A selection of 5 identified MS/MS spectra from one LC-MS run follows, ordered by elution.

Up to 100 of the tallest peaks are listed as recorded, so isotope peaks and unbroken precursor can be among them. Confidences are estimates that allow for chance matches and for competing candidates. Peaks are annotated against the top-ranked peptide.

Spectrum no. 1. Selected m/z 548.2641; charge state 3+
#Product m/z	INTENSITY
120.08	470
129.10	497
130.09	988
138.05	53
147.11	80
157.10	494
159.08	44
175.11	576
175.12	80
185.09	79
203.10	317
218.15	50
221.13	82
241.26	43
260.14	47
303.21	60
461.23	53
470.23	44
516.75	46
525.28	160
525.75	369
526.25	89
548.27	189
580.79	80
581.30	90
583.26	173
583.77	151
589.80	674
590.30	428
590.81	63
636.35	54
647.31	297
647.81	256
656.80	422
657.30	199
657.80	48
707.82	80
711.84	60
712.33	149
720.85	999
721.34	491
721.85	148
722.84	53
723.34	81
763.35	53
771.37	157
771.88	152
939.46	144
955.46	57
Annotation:
* 147.11 = y1
* 303.21 = y2
* 636.35 = y5
* 525.28 = y8²⁺
* 589.80 = y9²⁺
* 647.31 = y10²⁺
* 720.85 = y11²⁺
* 771.37 = y12²⁺
* 203.10 = b2
* 129.10 = y1-H2O
* 130.09 = y1-NH3
* 580.79 = y9-H2O²⁺
* 711.84 = y11-H2O²⁺
* 712.33 = y11-NH3²⁺
* 185.09 = b2-H2O
* 175.11 = a2
* 120.08 = immonium F
* 581.30 = y9-H2O²⁺+i
* 590.30 = y9²⁺+i
* 721.34 = y11²⁺+i
* 721.85 = y11²⁺+2i
* 771.88 = y12²⁺+i
Peptide candidates:
- TTFDEREQGFERK	0.99
Precursor error: -2.6 ppm | Matched intensity: 67% | Backbone bonds with an ion: 8 of 12 | Residues whose order the peaks leave open: R6-Q8, G9-E11

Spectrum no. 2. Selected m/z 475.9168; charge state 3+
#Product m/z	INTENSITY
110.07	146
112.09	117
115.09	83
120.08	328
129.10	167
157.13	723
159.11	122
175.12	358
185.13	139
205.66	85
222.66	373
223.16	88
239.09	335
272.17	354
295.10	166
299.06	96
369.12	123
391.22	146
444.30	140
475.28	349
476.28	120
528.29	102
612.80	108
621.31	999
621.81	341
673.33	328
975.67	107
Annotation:
* 175.12 = y1
* 222.66 = y3²⁺
* 621.31 = y11²⁺
* 185.13 = b2
* 612.80 = y11-NH3²⁺
* 157.13 = a2
* 110.07 = immonium H
* 112.09 = immonium R-NH3
* 223.16 = y3²⁺+i
* 621.81 = y11²⁺+i
Peptide candidates:
- ALGTC[Carbamidomethyl]GHVADLRR	0.90
Precursor error: -1.5 ppm | Matched intensity: 52% | Backbone bonds with an ion: 3 of 12 | Residues whose order the peaks leave open: A1-L2, G3-D10, L11-R12

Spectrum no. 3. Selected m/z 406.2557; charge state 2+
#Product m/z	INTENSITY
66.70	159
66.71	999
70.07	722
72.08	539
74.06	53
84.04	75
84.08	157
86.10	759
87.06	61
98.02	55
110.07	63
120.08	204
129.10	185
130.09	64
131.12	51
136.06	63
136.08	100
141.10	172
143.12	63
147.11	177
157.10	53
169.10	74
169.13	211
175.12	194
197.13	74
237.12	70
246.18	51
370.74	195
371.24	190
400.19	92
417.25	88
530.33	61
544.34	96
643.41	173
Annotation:
* 147.11 = y1
* 246.18 = y2
* 544.34 = y5
* 643.41 = y6
* 370.74 = y7²⁺
* 169.10 = b2
* 129.10 = y1-H2O
* 130.09 = y1-NH3
* 141.10 = a2
* 169.13 = int(PV-CO)
* 197.13 = int(PV)
* 70.07 = immonium P
* 72.08 = immonium V
* 84.08 = immonium K-NH3
* 86.10 = immonium L/I
* 87.06 = immonium N
Peptide candidates:
- APVNIAVK	0.99
Precursor error: +0.6 ppm | Matched intensity: 58% | Backbone bonds with an ion: 5 of 7 | Residues whose order the peaks leave open: N4-A6

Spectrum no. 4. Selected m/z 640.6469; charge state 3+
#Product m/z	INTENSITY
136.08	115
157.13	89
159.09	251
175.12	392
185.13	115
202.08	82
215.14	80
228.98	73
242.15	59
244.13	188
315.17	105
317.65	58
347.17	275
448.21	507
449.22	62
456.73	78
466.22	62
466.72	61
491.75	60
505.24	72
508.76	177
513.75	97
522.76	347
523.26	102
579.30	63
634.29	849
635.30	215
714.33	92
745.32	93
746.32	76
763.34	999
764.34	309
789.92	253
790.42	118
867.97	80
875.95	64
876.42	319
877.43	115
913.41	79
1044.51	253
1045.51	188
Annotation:
* 175.12 = y1
* 347.17 = y3
* 448.21 = y4
* 634.29 = y5
* 317.65 = y5²⁺
* 763.34 = y6
* 876.42 = y7
* 466.22 = b8²⁺
* 1044.51 = b9
* 522.76 = b9²⁺
* 579.30 = b10²⁺
* 745.32 = y6-H2O
* 746.32 = y6-NH3
* 913.41 = b8-H2O
* 513.75 = b9-H2O²⁺
* 136.08 = immonium Y
* 159.09 = immonium W
* 449.22 = y4+i
* 466.72 = b8²⁺+i
* 523.26 = b9²⁺+i
* 635.30 = y5+i
* 764.34 = y6+i
* 877.43 = y7+i
* 1045.51 = b9+i
Peptide candidates:
- AKQHDYTSLIEWTGDR	0.90
Precursor error: +0.8 ppm | Matched intensity: 77% | Backbone bonds with an ion: 7 of 15 | Residues whose order the peaks leave open: A1-S8, G14-D15

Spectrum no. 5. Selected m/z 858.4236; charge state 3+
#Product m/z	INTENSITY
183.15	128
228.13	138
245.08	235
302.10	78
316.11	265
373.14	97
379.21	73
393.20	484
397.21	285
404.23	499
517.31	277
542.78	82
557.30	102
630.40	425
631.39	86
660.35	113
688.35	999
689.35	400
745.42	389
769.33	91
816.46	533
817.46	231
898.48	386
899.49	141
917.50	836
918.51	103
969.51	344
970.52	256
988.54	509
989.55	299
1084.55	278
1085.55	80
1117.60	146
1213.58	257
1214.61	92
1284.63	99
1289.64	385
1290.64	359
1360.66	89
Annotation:
* 404.23 = y3
* 517.31 = y4
* 630.40 = y5
* 745.42 = y6
* 816.46 = y7
* 917.50 = y8
* 988.54 = y9
* 1117.60 = y10
* 1289.64 = y12
* 1360.66 = y13
* 557.30 = b5
* 688.35 = b6
* 393.20 = b7²⁺
* 898.48 = b8
* 969.51 = b9
* 1084.55 = b10
* 542.78 = b10²⁺
* 1213.58 = b11
* 1284.63 = b12
* 1214.61 = y11-H2O
* 660.35 = a6
* 245.08 = int(DE)
* 302.10 = int(GDE)
* 316.11 = int(ADE)
* 373.14 = int(DEAG)
* 397.21 = int(PIAD)
* 631.39 = y5+i
* 689.35 = b6+i
* 817.46 = y7+i
* 899.49 = b8+i
* 918.51 = y8+i
* 970.52 = b9+i
* 989.55 = y9+i
* 1085.55 = b10+i
* 1290.64 = y12+i
Peptide candidates:
- TLRDAMPIADEAGDEATADLLTQR	0.99
Precursor error: +2.0 ppm | Matched intensity: 96% | Backbone bonds with an ion: 16 of 23 | Residues whose order the peaks leave open: T1-A5, G13-D14, T22-R24

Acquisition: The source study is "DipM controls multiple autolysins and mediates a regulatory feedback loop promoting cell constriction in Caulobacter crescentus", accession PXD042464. The origin of the sample is Caulobacter vibrioides. Formaldehyde-crosslinked cells grown in M2G with xylose were lysed (French press, Triton X-100), anti-FLAG magnetic bead pull-down, on-bead trypsin digestion, C18 cleanup, LC-MS/MS on Q Exactive Plus. Sample details: strain: NA1000 derivative; material: cells; extract: anti-FLAG co-immunoprecipitation after formaldehyde crosslinking. For digestion, trypsin was used. Instrument used: Q Exactive Plus. Fragmentation used: HCD.